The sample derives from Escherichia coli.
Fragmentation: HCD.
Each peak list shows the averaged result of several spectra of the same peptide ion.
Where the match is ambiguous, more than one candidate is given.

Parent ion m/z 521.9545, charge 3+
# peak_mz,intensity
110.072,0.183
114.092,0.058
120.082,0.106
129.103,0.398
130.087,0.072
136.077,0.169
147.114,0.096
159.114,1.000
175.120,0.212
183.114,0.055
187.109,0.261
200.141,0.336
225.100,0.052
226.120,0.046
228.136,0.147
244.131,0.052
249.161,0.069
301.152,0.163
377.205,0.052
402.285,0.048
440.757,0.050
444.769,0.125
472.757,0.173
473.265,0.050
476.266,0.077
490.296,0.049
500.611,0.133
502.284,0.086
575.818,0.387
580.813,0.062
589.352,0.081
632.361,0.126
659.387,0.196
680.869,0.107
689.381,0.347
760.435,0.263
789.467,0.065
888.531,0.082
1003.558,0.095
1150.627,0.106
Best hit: SVNIFDKTGAEVKR
Confidence: 99%
Not ruled out: none found
Elemental formula: C68H114N20O22 | Monoisotopic mass: 1562.8417 Da | Share of listed intensity explained: 68% | Protein match: Glutamine--fructose-6-phosphate aminotransferase [isomerizing] (glmS, P17169) | Residues: 219-232 | Residues the ladder does not order: S1-V2, G9-E11, V12-K13
Fragment assignments:
mz,ion
175.12,y(1)
402.29,y(3)
659.39,y(6)
760.44,y(7)
888.53,y(8)
444.77,y(8)^2
1003.56,y(9)
502.28,y(9)^2
1150.63,y(10)
575.82,y(10)^2
632.36,y(11)^2
689.38,y(12)^2
187.11,b(2)
301.15,b(3)
680.87,y(12)-17^2
159.11,a(2)
200.14,int. NI-28
228.14,int. NI
244.13,int. DK
120.08,imm F